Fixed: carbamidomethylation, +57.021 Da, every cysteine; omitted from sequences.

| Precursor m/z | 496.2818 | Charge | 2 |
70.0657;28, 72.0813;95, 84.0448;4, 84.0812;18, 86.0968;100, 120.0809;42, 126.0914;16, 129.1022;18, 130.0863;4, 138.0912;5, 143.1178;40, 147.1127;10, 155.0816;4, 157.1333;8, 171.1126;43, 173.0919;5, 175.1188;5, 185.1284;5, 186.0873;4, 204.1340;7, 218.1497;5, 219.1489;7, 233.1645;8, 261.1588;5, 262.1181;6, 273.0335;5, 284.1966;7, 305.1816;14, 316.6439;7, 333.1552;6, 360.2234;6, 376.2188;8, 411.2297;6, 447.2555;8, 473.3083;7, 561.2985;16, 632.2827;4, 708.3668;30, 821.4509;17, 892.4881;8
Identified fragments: 147.1127 -> y1 +K, 204.1340 -> y2 +G, 305.1816 -> y3 +T, 376.2188 -> y4 +A, 447.2555 -> y5 +A, 561.2985 -> y6 +N, 708.3668 -> y7 +F, 821.4509 -> y8 +I, 411.2297 -> y8²⁺, 892.4881 -> y9 +A, 171.1126 -> b2 +VA, 284.1966 -> b3 +I, 129.1022 -> y1-H2O, 130.0863 -> y1-NH3, 143.1178 -> a2, 155.0816 -> internal AT-H2O, 157.1333 -> internal AI-CO, 173.0919 -> internal AT, 185.1284 -> internal AI, 186.0873 -> internal NA, 233.1645 -> internal IF-CO, 261.1588 -> internal IF, 262.1181 -> internal FN, 333.1552 -> internal FNA, 72.0813 -> V immonium, 84.0812 -> K-NH3 immonium, 86.0968 -> L/I immonium, 120.0809 -> F immonium
Interpretation: VAIFNAATGK 99%
Mods: none | Formula: C45H74N12O13 | Calculated monoisotopic mass: 990.5498 Da | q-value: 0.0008 | Cleavage: one end was not made by the enzyme | Residues whose order the peaks leave open: none

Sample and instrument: Experimental condition: method: data-dependent acquisition. Proteins were cut into peptides with trypsin. The data were collected using HCD fragmentation.